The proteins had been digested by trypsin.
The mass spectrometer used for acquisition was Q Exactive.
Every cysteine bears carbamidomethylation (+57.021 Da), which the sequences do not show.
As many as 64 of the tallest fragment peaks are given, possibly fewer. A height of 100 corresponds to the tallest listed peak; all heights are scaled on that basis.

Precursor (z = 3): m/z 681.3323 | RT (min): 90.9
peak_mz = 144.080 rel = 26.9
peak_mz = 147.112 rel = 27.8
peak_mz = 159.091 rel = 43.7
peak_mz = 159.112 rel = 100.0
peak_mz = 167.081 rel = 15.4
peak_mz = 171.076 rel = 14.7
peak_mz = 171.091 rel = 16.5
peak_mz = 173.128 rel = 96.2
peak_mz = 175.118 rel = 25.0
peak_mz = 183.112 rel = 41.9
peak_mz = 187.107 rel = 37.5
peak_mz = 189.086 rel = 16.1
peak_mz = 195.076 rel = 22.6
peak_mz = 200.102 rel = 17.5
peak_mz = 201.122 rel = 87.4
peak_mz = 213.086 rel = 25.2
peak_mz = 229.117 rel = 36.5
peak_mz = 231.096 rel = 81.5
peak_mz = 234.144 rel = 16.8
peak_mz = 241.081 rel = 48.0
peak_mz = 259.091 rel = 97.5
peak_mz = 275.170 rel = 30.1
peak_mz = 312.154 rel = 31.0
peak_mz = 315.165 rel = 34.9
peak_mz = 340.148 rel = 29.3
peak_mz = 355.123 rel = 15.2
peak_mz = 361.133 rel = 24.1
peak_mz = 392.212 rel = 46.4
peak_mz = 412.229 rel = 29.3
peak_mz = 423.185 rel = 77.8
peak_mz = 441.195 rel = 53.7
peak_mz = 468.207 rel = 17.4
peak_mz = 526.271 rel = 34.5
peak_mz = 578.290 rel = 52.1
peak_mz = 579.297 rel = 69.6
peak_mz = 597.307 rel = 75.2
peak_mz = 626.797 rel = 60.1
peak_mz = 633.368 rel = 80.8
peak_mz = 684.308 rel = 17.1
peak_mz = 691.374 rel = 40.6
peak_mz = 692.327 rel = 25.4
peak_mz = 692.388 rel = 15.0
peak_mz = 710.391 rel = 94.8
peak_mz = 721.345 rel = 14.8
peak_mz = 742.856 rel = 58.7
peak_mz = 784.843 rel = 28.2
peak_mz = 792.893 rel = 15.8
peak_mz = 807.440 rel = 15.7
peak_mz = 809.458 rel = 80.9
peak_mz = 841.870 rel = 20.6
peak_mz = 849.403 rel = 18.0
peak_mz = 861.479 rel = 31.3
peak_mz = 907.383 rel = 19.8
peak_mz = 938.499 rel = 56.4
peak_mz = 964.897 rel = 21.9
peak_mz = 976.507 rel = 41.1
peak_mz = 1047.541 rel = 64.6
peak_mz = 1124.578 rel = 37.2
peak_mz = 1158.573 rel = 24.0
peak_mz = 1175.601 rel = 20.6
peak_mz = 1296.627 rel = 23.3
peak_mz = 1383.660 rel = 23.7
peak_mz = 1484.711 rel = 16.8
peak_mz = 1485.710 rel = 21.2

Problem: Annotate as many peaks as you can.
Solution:
- y_1 +K, 147.112
- y_3 +GA, 275.170
- y_4 +H, 412.229
- y_5 +N, 526.271
- y_6 +A, 597.307
- y_7 +L, 710.391
- y_8 +V, 809.458
- y_9 +E, 938.499
- y_10 +W, 1124.578
- y_12 +GD, 1296.627
- y_13 +S, 1383.660
- y_13 2+, 692.327
- y_14 +T, 1484.711
- y_14 2+, 742.856
- b_2 +EE, 259.091
- y_2-NH3, 201.122
- b_2-H2O, 241.081
- b_3-H2O, 340.148
- b_4-H2O, 441.195
- a_2, 231.096
- internal-TS-H2O, 171.076
- internal-TS, 189.086
- internal-EV, 229.117
- internal-TSGD, 361.133
- imm W, 159.091
- y_14 M+1, 1485.710

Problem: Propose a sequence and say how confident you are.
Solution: EEVTVTSGDWEVLANHGAK (prob. 0.99)
Likely interfering peptide: SVQADGLLWGTSK (2+), giving b_2 187.107, y_2 234.144, b_3 315.165, y_4 392.212, y_5 578.290, y_6 691.374, y_8 861.479, y_9 976.507, y_10 1047.541, y_11 1175.601